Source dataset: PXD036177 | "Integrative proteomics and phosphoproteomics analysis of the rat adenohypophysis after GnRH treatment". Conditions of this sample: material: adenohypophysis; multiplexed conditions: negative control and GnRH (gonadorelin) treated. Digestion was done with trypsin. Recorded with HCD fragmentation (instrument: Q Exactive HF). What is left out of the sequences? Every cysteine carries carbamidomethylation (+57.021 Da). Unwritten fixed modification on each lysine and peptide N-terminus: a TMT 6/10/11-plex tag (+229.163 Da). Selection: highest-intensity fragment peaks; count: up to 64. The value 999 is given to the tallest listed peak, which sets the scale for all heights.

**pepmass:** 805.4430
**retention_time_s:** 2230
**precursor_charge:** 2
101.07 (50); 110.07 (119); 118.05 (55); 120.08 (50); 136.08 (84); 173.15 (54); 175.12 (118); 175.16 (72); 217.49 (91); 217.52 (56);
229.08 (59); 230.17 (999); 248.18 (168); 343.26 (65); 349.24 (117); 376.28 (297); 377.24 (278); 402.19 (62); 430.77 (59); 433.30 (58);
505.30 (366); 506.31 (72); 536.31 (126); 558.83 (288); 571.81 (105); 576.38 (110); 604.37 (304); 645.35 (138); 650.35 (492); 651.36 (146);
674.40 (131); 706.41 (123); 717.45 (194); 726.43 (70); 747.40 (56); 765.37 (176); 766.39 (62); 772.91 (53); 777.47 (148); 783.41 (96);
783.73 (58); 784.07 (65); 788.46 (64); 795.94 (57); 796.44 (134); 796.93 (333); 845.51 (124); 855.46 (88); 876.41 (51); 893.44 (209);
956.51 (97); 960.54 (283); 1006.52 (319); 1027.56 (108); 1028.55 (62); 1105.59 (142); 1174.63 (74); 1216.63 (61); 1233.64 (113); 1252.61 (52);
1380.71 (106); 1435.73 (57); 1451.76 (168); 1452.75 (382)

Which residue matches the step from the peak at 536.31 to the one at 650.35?
For a gap of 114.04, the match is asparagine (N), with residue mass 114.04.

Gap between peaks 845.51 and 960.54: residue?
The spacing comes out at 115.03. That corresponds to aspartate (D), residue mass 115.03.

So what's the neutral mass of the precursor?
M = (m/z − 1.00728) × 2 = 1608.871 Da.

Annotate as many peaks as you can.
[(376.28, "y1"), (536.31, "y2"), (650.35, "y3"), (765.37, "y4"), (893.44, "y5"), (1006.52, "y6"), (1105.59, "y7"), (1233.64, "y8"), (377.24, "b1"), (505.30, "b2"), (604.37, "b3"), (717.45, "b4"), (845.51, "b5"), (960.54, "b6"), (876.41, "y5-NH3"), (1216.63, "y8-NH3"), (349.24, "a1"), (576.38, "a3"), (796.44, "precursor-H2O(2+)"), (796.93, "precursor-NH3(2+)"), (101.07, "immonium Q"), (120.08, "immonium F"), (230.17, "intact tag")]

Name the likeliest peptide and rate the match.
FQVLQDNCK
Confidence in the match: 99%
Lower-ranked matches: -

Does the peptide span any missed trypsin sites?
The peptide contains none.

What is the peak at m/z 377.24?
m/z 377.24 corresponds to b1, i.e. the first residue (F), charge 1+.

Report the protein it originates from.
Activating signal cointegrator 1 complex subunit 3 (Ascc3, F1LPQ2), residues 303 to 311.

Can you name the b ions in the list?
b1, b2, b3, b4, b5 and b6.